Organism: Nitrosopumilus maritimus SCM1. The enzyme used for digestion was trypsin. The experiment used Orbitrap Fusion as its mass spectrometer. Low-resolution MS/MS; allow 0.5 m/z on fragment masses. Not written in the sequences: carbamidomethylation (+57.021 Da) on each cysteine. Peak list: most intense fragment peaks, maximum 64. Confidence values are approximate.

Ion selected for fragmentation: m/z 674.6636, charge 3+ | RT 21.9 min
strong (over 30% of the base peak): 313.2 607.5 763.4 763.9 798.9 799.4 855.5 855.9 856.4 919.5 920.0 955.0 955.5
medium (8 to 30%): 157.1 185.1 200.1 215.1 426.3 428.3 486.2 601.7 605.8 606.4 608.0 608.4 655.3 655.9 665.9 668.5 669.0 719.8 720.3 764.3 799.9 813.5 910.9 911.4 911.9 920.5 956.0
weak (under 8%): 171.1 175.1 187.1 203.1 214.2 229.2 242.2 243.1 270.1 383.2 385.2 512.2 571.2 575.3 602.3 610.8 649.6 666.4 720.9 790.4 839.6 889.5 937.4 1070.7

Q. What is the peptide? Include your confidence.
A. IAQLASEVCQEYSDRPR
Match confidence: very high, 99%

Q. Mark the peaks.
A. 157.1 a2 or y1-H2O | 175.1 y1 | 185.1 b2 | 313.2 b3 | 426.3 b4 | 428.3 y3 | 605.8 y9++ | 655.3 y10++ | 669.0 p-H2O+++ | 719.8 y11++ | 763.4 y12++ | 798.9 y13++ | 855.5 y14++ | 919.5 y15++ | 955.0 y16++

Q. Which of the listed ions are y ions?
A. y1, y3, y9, y10, y11, y12, y13, y14, y15 and y16.

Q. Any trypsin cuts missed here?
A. None.